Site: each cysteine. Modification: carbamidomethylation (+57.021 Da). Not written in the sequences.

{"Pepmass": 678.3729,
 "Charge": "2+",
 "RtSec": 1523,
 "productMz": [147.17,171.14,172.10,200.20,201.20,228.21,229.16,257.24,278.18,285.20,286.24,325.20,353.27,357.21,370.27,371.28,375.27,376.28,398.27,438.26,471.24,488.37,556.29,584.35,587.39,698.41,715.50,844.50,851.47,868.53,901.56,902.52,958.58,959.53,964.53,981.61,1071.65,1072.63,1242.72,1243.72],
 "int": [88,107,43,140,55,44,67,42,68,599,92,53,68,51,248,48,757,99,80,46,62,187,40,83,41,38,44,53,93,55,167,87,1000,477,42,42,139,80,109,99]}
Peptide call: IGNIGGEQVLPMK (prob. 0.99)
Elemental formula: C59H102N16O18S; Calculated monoisotopic mass: 1354.7279 Da; Mass error: +2.5 ppm; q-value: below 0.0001; Protein match: Peptidase (Nmar_0467, A9A177); Residues: 138-150; Neutral mass: 1354.731 Da
Assigned peaks: 147.17 [y1]; 171.14 [b2]; 257.24 [a3]; 278.18 [y2]; 285.20 [b3]; 357.21 [y3-H2O]; 370.27 [a4]; 375.27 [y3]; 376.28 [y3 M+1]; 398.27 [b4]; 438.26 [b5-NH3]; 488.37 [y4]; 584.35 [y11-H2O++]; 587.39 [y5]; 698.41 [y6-NH3]; 715.50 [y6]; 844.50 [y7]; 851.47 [b9-NH3]; 868.53 [b9]; 901.56 [y8]; 902.52 [y8 M+1]; 958.58 [y9]; 959.53 [y9 M+1]; 964.53 [b10-NH3]; 981.61 [b10]; 1071.65 [y10]; 1072.63 [y10 M+1]; 1242.72 [y12]; 1243.72 [y12 M+1]

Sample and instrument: The sample comes from Nitrosopumilus maritimus SCM1. Protease for the digest: trypsin. Source instrument: Orbitrap Fusion. The fragment scans are low resolution (about ±0.5 m/z).